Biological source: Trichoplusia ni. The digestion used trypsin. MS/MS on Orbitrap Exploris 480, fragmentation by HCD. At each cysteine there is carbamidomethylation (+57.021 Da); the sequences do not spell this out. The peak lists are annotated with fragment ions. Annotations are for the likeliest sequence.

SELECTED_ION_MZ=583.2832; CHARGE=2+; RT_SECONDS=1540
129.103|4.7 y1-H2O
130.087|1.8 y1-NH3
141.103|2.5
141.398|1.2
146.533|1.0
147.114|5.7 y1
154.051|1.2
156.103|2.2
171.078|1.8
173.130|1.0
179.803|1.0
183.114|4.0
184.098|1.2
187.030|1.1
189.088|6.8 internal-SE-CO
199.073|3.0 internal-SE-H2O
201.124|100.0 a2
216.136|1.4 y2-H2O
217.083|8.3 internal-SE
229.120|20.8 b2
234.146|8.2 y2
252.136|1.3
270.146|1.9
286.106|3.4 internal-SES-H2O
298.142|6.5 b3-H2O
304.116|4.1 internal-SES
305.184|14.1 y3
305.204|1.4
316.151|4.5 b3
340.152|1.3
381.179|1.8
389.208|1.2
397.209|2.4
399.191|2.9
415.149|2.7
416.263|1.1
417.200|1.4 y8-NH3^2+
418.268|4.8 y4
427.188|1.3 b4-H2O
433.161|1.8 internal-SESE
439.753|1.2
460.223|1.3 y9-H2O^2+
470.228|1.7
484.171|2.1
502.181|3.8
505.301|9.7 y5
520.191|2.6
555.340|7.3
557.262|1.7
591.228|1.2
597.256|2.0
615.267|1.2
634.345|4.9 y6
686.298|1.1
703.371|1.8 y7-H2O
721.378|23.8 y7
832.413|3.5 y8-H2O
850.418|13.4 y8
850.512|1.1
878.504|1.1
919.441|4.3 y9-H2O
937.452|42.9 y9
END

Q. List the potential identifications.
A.
- DLSESESIASK - 99%

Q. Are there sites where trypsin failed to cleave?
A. It has none.